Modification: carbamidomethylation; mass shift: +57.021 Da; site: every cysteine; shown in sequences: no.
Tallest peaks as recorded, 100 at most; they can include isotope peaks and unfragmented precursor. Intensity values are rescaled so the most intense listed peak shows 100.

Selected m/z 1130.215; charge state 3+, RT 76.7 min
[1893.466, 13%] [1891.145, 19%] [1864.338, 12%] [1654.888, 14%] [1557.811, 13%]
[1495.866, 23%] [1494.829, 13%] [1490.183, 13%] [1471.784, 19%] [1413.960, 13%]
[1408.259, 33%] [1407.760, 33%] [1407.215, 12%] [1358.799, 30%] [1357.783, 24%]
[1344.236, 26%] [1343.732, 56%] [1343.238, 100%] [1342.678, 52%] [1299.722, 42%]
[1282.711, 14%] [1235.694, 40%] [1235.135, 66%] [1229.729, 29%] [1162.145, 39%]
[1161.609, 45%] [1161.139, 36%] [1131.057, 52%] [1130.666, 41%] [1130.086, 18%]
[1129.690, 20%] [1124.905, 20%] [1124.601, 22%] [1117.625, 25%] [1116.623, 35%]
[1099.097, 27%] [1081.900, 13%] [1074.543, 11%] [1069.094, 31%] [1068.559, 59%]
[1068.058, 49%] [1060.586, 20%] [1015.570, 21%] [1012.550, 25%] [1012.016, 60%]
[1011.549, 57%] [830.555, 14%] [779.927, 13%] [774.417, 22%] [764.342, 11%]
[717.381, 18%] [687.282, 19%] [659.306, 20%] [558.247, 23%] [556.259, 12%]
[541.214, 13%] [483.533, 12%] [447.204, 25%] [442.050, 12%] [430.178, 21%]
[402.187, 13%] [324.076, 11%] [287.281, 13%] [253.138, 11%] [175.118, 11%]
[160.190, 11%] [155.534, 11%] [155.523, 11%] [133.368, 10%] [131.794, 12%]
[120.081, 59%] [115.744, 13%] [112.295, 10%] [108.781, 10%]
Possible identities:
* AGFGNQESEFWLGNEN(deam)LHQLTLQGNWELR (very low, 15%)
* AGFGNQESEFWLGNENLHQ(deam)LTLQGNWELR (very low, 10%)
* AGFGNQESEFWLGN(deam)ENLHQLTLQGNWELR (very low, 10%)
* AGFGNQESEFWLGNENLHQLTLQ(deam)GNWELR (very low, 10%)
Measured neutral mass: 3387.623 Da
Annotated peaks under the best match: y20++ at 1235.135, y17++ at 1012.016, Imm-F at 120.081, y19++ at 1161.609, b5 at 447.204, b5-NH3 at 430.178, b7-NH3 at 687.282, y5 at 717.381

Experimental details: Species: Homo sapiens. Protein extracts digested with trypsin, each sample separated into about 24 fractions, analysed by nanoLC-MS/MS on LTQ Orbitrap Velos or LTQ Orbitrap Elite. For digestion, trypsin was used. Dissociation method: HCD.